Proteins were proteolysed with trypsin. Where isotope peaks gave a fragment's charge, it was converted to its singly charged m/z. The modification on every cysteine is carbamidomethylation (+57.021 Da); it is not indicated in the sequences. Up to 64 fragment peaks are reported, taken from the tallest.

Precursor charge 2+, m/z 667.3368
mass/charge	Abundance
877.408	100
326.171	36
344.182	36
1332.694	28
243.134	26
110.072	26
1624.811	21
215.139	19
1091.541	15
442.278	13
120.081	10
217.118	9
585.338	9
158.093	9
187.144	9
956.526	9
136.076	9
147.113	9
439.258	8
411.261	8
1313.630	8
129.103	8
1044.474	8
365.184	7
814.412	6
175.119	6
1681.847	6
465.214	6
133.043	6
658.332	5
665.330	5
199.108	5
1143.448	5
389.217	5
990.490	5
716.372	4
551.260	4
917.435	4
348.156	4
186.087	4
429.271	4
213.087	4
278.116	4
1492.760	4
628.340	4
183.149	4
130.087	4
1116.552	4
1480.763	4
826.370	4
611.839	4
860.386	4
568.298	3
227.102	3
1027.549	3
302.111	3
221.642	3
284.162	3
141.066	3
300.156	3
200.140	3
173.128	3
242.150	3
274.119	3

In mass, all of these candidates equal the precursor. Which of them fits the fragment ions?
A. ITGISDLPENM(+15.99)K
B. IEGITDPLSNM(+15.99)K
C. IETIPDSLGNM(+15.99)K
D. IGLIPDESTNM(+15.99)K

The answer is IETIPDSLGNM(+15.99)K, option C. Matched b and y ions per candidate: 2 for A, 4 for B, 8 for C and 1 for D.

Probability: 99%
Annotation:
| m/z | ion |
|---|---|
| 147.113 | y1+ |
| 465.214 | y4+ |
| 665.330 | y6+ |
| 877.408 | y8+ |
| 990.490 | y9+ |
| 1091.541 | y10+ |
| 243.134 | b2+ |
| 344.182 | b3+ |
| 129.103 | y1-H2O+ |
| 130.087 | y1-NH3+ |
| 860.386 | y8-NH3+ |
| 1027.549 | y10-CH4SO+ |
| 326.171 | b3-H2O+ |
| 439.258 | b4-H2O+ |
| 215.139 | a2+ |
| 658.332 | precursor-H2O++ |
| 213.087 | internal-PD |